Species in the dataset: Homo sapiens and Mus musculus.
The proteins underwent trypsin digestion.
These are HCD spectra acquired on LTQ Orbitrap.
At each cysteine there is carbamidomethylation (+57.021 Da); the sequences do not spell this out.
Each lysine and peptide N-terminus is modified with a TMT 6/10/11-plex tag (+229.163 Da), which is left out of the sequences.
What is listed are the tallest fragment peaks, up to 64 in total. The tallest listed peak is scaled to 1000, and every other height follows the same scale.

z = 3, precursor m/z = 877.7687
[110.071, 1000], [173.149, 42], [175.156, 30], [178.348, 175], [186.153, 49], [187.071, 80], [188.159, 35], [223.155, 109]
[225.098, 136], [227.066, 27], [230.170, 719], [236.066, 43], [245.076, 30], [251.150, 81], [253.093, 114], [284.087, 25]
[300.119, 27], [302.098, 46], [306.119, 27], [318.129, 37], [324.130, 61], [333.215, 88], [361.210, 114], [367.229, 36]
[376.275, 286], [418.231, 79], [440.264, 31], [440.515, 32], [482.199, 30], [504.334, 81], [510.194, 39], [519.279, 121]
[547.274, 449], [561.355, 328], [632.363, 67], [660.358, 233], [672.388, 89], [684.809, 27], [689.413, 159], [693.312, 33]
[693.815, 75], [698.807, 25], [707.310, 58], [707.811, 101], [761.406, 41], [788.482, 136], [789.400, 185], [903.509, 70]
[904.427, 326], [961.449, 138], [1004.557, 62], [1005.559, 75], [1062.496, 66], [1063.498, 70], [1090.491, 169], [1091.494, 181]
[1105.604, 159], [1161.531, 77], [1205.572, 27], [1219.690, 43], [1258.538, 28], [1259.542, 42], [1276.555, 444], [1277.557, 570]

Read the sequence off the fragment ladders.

The precursor m/z of 877.7687 at charge 3+ translates to a neutral mass of 2630.284 Da.

y fragments, read from the C-terminus, starting with one water and one proton (19.018):
y1 376.275: +357.257 = K(+229.16)
y2 504.334: +128.059 = Q
y3 561.355: +57.021 = G
y4 689.413: +128.058 = Q
y5 788.482: +99.069 = V
y6 903.509: +115.027 = D
y7 1004.557: +101.048 = T
y8 1105.604: +101.047 = T
MH+ exceeds the last y ion by 1525.69, corresponding to residues left unassigned

Reading from the N-terminal end, the b series starts at a proton (1.007):
b1 361.210: +360.203 = M with the terminal +229.16
b2 418.231: +57.021 = G
b3 547.274: +129.043 = E
b4 660.358: +113.084 = L/I
b5 789.400: +129.042 = E
b6 904.427: +115.027 = D
b7 961.449: +57.022 = G
b8 1090.491: +129.042 = E
b9 1161.531: +71.040 = A
b10 1276.555: +115.024 = D

Given the precursor mass, the b ion at 1276.555 and the y ion at 1105.604 break bonds that are 250.14 apart: a gap, perhaps H + L/I

The steps fix MGELEDGEAD<250.14>TTDVQGQK, where a mass stands for residues that they leave open. L is written for L/I.

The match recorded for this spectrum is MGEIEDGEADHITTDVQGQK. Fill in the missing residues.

The gap of 250.14 is HI, calculated 250.143.
Peptide mass: 2630.290 Da (calculated).

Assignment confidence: 99%
Annotated peaks: imm H (110.071), GE internal (187.071), HI-CO internal (223.155), DH-CO internal (225.098), ED-H2O internal (227.066), whole tag (230.170), ED internal (245.076), HI internal (251.150), DH internal (253.093), EDG-H2O internal (284.087), TTD-H2O internal (300.119), EDG internal (302.098), TTD internal (318.129), ADH internal (324.130), a1+ (333.215), b1+ (361.210), y1+ (376.275), b2+ (418.231), y2+ (504.334), a3+ (519.279), b3+ (547.274), y3+ (561.355), a4+ (632.363), b4+ (660.358), y4-NH3+ (672.388), y4+ (689.413), b11++ (707.310), a5+ (761.406), y5+ (788.482), b5+ (789.400), y6+ (903.509), b6+ (904.427), b7+ (961.449), y7+ (1004.557), y7+ isotope (1005.559), a8+ (1062.496), a8+ isotope (1063.498), b8+ (1090.491), b8+ isotope (1091.494), y8+ (1105.604), b9+ (1161.531), b10-H2O+ (1258.538), b10-H2O+ isotope (1259.542), b10+ (1276.555), b10+ isotope (1277.557)